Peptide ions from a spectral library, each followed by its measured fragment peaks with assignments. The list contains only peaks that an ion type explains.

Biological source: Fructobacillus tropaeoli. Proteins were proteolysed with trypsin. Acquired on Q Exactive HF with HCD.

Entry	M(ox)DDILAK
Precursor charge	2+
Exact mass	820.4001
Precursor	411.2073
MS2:
[86.097,100] <imm L/I>;
[84.081,80] <imm K-NH3>;
[129.102,62] <y1-H2O>;
[147.113,53] <y1>;
[130.086,39] <y1-NH3>;
[218.150,32] <y2>;
[201.123,19] <y2-NH3>;
[331.233,12] <y3>;
[314.098,12] <b3-CH4SO>;
[379.208,9] <parent-CH4SO^2>;
[200.139,9] <y2-H2O>;
[427.182,8] <b4-CH4SO>;
[344.144,6] <internal-DDI>;
[444.315,5] <y4>;
[378.095,5] <b3>;
[540.268,4] <b5-CH4SO>;
[199.071,4] <b2-CH4SO>
//
Confidence: very likely

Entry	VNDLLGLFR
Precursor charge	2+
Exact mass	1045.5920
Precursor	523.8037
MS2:
[72.081,100] <imm V>;
[86.097,97] <imm L/I>;
[492.293,25] <y4>;
[605.374,18] <y5>;
[175.119,13] <y1>;
[329.144,12] <b3>;
[120.081,11] <imm F>;
[718.449,11] <y6>;
[171.114,7] <internal-LG>
//
Confidence: near certain

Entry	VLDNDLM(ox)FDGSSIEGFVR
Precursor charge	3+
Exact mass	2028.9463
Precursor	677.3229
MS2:
[86.097,100] <imm L/I>;
[72.081,49] <imm V>;
[120.081,40] <imm F>;
[185.165,27] <a2>;
[478.276,25] <y4>;
[607.318,24] <y5>;
[175.119,14] <y1>;
[213.160,10] <b2>;
[60.045,9] <imm S>;
[173.128,9] <internal-SI-CO>;
[263.102,6] <internal-FD>;
[84.045,6] <imm E-H2O>;
[345.102,6] <internal-DND>;
[102.055,5] <imm E>;
[201.123,5] <internal-SI>;
[720.401,5] <y6>;
[557.252,4] <b5>;
[320.121,4] <internal-FDG>;
[328.188,4] <b3>;
[274.186,4] <y2>;
[229.117,3] <internal-LD>;
[88.039,3] <imm D>;
[343.161,3] <internal-LDN>;
[257.160,3] <y2-NH3>;
[183.112,3] <internal-SI-H2O>;
[458.185,3] <internal-LDND>;
[421.254,2] <y3>;
[807.432,2] <y7>;
[235.106,2] <internal-FD-CO>
//
Confidence: near certain